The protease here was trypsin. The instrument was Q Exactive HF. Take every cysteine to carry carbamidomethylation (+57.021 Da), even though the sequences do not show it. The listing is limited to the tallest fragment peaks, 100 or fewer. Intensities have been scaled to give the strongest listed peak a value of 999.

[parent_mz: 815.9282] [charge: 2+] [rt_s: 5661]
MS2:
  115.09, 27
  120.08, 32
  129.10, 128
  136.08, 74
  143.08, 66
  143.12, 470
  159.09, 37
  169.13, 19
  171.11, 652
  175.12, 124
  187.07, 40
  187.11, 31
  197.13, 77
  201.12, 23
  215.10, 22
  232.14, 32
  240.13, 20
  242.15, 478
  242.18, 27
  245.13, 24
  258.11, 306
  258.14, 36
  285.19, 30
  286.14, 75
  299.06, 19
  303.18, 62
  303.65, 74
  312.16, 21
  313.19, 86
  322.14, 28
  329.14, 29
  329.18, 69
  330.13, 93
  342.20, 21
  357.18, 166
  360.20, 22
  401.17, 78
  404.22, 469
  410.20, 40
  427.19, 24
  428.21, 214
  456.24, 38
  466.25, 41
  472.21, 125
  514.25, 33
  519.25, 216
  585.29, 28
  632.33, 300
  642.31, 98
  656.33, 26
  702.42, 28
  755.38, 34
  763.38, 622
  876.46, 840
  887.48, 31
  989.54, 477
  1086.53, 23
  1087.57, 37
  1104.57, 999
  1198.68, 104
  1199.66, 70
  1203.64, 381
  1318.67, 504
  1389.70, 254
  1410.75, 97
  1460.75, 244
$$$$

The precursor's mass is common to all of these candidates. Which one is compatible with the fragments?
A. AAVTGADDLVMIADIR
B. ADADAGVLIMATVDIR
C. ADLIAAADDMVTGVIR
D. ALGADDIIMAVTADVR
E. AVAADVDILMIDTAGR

Candidate E: AVAADVDILMIDTAGR. Tally of matched b and y ions: 4 for A, 3 for B, 3 for C, 8 for D and 20 for E.

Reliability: firm
Ions assigned: 115.09 -> internal AA-CO; 143.08 -> internal AA; 143.12 -> a2; 171.11 -> b2; 175.12 -> y1; 187.07 -> internal AD; 187.11 -> internal DV-CO; 215.10 -> internal DV; 232.14 -> y2; 242.15 -> b3; 245.13 -> internal LM; 258.11 -> internal AAD; 285.19 -> a4; 286.14 -> internal ADV; 303.18 -> y3; 313.19 -> b4; 330.13 -> internal DVD; 342.20 -> internal DIL; 357.18 -> internal VAAD; 401.17 -> internal ADVD; 404.22 -> y4; 410.20 -> b5-H2O; 428.21 -> b5; 519.25 -> y5; 632.33 -> y6; 642.31 -> b7; 755.38 -> b8; 763.38 -> y7; 876.46 -> y8; 989.54 -> y9; 1104.57 -> y10; 1203.64 -> y11; 1318.67 -> y12; 1389.70 -> y13; 1460.75 -> y14